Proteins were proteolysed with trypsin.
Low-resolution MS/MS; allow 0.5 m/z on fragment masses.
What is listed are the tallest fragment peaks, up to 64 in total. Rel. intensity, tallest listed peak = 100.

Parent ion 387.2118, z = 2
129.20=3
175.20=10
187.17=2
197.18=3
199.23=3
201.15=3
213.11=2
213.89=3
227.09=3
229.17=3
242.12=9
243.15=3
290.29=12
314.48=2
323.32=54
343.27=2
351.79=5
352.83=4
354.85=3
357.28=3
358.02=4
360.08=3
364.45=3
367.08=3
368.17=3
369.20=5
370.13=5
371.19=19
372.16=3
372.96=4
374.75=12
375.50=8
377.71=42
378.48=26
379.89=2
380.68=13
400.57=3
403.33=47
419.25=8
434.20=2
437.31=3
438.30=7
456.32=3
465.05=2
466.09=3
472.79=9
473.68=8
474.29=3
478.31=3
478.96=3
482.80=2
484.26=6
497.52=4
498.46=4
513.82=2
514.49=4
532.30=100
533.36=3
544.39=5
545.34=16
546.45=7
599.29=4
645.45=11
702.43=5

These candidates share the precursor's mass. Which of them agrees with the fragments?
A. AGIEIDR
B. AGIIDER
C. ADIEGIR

A, that is, AGIEIDR. Matched b and y ions stand at 13 for A, 11 for B and 6 for C.

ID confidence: 0.99
Peak labels: 129.20 is b2, 175.20 is y1, 242.12 is b3, 290.29 is y2, 323.32 is y5(2+), 371.19 is b4, 372.16 is b4 13C, 377.71 is p-H2O(2+), 403.33 is y3, 484.26 is b5, 532.30 is y4, 533.36 is y4 13C, 599.29 is b6, 645.45 is y5, 702.43 is y6